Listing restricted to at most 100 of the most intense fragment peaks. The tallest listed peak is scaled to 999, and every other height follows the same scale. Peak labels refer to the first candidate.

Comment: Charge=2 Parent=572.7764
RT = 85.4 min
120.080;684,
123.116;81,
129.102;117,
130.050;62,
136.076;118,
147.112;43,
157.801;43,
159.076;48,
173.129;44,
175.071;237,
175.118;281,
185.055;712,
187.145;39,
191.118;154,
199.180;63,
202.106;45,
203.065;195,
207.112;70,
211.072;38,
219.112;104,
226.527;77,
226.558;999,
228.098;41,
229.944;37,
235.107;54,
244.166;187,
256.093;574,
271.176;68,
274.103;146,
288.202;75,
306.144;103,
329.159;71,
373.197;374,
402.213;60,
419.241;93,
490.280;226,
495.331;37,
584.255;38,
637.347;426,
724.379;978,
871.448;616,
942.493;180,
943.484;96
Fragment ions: y6 (724.379) | b2-H2O (185.055) | imm F (120.080) | y7 (871.448) | b3-H2O (256.093) | y5 (637.347) | y1 (175.118) | a2 (175.071) | y4 (490.280) | b2 (203.065) | internal AF-CO (191.118) | b3 (274.103) | internal AF (219.112) | internal SAF (306.144) | y3 (419.241) | y2 (288.202) | internal FS-CO (207.112) | y2-NH3 (271.176) | y3-NH3 (402.213) | internal FS (235.107) | internal SA (159.076)
Top hit: DSAFSFAMIR - 0.99
Formula: C51H77N13O15S | Mass error: -0.0 ppm | Intensity explained: 68% | Backbone bonds with an ion: 8 of 9 | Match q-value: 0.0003 | Cleavage: one end was not made by the enzyme

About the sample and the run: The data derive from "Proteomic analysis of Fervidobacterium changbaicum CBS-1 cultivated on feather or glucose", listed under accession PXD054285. Sampled organism(s): Fervidobacterium changbaicum. Experimental condition: strain: CBS-1; genome: CP026721. Peptides were generated by digestion with trypsin. The mass spectrometer used for acquisition was Orbitrap Exploris 480.